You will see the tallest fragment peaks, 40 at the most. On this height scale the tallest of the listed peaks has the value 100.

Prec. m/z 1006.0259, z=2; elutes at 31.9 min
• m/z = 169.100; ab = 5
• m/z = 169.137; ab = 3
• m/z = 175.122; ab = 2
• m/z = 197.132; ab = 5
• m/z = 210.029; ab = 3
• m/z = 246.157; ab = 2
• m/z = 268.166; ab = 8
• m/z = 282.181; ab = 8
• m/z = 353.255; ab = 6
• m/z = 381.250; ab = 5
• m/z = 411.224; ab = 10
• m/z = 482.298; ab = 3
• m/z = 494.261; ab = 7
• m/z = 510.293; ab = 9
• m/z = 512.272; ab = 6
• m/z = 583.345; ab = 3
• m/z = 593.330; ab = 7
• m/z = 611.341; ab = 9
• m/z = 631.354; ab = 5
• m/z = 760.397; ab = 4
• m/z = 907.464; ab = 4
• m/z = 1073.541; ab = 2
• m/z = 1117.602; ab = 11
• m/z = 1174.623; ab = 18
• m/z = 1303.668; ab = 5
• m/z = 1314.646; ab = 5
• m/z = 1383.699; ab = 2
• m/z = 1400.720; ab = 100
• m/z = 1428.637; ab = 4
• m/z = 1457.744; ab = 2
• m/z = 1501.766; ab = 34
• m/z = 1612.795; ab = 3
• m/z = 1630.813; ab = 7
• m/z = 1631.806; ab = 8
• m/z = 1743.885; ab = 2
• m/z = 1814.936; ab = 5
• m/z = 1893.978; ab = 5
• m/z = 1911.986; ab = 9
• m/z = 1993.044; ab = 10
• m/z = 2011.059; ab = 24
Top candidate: VPALETPEGPLFESNAIAR
P(correct): 99%
Formula: C90H143N23O29; Theoretical neutral mass: 2010.0422 Da; Mass error: -2.5 ppm; Explained intensity: 89%; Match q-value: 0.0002; Protein match: Elongation factor 1-gamma family protein (ACA1_268910, L8H2Q1); Order not shown by the fragments: P10-L11, S14-I17, A18-R19
Peak annotations: y13 = 1400.720, y14 = 1501.766, prec = 2011.059, y11 = 1174.623, y10 = 1117.602, int PALE = 411.224, y18 = 1911.986, b5 = 510.293, b6 = 611.341, y15 13C = 1631.806, b3 = 268.166, int PAL = 282.181, b6-H2O = 593.330, y15 = 1630.813, int PEGPL = 494.261, a4 = 353.255, int PALET = 512.272, b4 = 381.250, y12 = 1303.668, y17 = 1814.936, y18-H2O = 1893.978, y6 = 631.354, y8 = 907.464, y7 = 760.397, a5 = 482.298, a6 = 583.345, y15-H2O = 1612.795, y13-NH3 = 1383.699, y2 = 246.157, y16 = 1743.885

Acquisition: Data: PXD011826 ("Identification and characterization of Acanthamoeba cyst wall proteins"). The biological source of the sample is Acanthamoeba castellanii str. Neff. Proteomic identification of cyst wall proteins of Acanthamoeba castellanii from purified mature cyst walls. Biological replicates were digested in solution or in gel with trypsin or chymotrypsin and analysed by LC-MS/MS to identify lectin families. Sample conditions: strain: Neff; material: purified mature cyst walls. Protease for the digest: trypsin.